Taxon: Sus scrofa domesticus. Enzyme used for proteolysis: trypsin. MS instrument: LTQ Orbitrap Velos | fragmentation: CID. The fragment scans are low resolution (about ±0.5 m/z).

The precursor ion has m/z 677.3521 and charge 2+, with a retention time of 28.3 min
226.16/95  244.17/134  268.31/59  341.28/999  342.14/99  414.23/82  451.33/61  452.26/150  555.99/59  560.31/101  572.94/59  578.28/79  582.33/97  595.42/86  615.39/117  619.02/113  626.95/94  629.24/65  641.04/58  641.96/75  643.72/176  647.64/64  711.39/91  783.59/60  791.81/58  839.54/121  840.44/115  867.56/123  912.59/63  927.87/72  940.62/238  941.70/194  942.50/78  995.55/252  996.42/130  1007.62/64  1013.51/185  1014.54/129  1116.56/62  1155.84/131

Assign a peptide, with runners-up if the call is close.
- TPSQTQELQPPK (0.99)

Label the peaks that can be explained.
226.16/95[y2-H2O+]  244.17/134[y2+]  268.31/59[b3-H2O+]  341.28/999[y3+]  342.14/99[?]  414.23/82[b4+]  451.33/61[y4-H2O+]  452.26/150[y4-NH3+]  555.99/59[?]  560.31/101[?]  572.94/59[?]  578.28/79[y10++]  582.33/97[y5+]  595.42/86[?]  615.39/117[a6+]  619.02/113[?]  626.95/94[y11++]  629.24/65[?]  641.04/58[?]  641.96/75[?]  643.72/176[?]  647.64/64[?]  711.39/91[y6+]  783.59/60[?]  791.81/58[?]  839.54/121[y7+]  840.44/115[?]  867.56/123[b8-H2O+]  912.59/63[?]  927.87/72[?]  940.62/238[y8+]  941.70/194[?]  942.50/78[?]  995.55/252[b9-H2O+]  996.42/130[b9-H2O+ isotope]  1007.62/64[?]  1013.51/185[b9+]  1014.54/129[b9+ isotope]  1116.56/62[?]  1155.84/131[y10+]

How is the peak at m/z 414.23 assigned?
m/z 414.23 is assigned as b4+, that is, the first 4 residues (TPSQ), charge 1+.

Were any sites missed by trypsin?
No missed sites.